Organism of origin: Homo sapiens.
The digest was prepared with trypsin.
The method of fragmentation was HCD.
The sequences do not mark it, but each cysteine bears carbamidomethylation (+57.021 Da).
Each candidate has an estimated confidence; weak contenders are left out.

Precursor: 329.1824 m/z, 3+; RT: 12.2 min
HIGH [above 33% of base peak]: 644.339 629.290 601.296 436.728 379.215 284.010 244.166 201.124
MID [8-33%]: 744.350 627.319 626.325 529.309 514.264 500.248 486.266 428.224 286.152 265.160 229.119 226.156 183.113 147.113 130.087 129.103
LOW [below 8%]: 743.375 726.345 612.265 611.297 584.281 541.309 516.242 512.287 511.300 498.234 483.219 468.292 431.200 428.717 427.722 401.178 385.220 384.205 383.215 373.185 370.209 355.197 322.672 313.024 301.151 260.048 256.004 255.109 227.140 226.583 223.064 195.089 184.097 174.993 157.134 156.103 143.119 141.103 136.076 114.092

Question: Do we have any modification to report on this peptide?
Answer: Nope.

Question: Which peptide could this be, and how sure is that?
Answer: LDLDREPK
Reliability: 99%

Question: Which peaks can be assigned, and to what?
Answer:
- y1 +K, 147.11
- y2 +P, 244.17
- y4 +RE, 529.31
- y4 2+, 265.16
- y5 +D, 644.34
- y5 2+, 322.67
- y6 2+ +L, 379.22
- y7 2+ +D, 436.73
- b2 +LD, 229.12
- y1-H2O, 129.10
- y1-NH3, 130.09
- y2-H2O, 226.16
- y2-NH3, 227.14
- y3-H2O, 355.20
- y4-H2O, 511.30
- y4-NH3, 512.29
- y5-H2O, 626.33
- y6-H2O 2+, 370.21
- y7-H2O 2+, 427.72
- a2, 201.12
- RE internal, 286.15
- LDR internal, 385.22
- DRE internal, 401.18
- DREP internal, 498.23
- DLDR internal, 500.25
- LDRE internal, 514.26

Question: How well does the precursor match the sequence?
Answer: Using the theoretical m/z of 329.1819, one obtains an error of +1.4 ppm.

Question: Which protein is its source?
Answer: Protein phosphatase 1 regulatory subunit 37 (PPP1R37, O75864), residues 422 to 429.